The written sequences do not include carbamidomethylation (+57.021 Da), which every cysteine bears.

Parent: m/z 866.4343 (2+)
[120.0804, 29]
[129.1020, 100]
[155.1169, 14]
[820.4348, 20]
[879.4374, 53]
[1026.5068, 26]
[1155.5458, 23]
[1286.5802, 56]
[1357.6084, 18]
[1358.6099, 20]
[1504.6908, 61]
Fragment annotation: immonium F 120.0804, y8 879.4374, y9 1026.5068, y10 1155.5458, y11 1286.5802, y12 1357.6084, y12 isotope 1358.6099, y13 1504.6908
Rank 1: KVFAMEFSNMALTSR
Match probability: 0.90
Alternative assignments: none found
Molecular formula: C76H122N20O22S2
Monoisotopic mass: 1730.8484 Da
Backbone bonds with an ion: 6 of 14
Taxon: Caenorhabditis elegans
Neutral mass: 1730.854 Da
Residues whose order the peaks leave open: K1-V2, S8-R15

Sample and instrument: Sampled organism(s): Caenorhabditis elegans. Sample conditions: material: whole animals, neuronal proteins labelled by TurboID; genotype: pkc-1(nj3) loss of function; pan-neuronal TurboID; time: young adult; extract: streptavidin-enriched proteins, total peptides. Proteolysis was carried out with trypsin. Acquisition details: instrument Q Exactive HF, fragmentation HCD.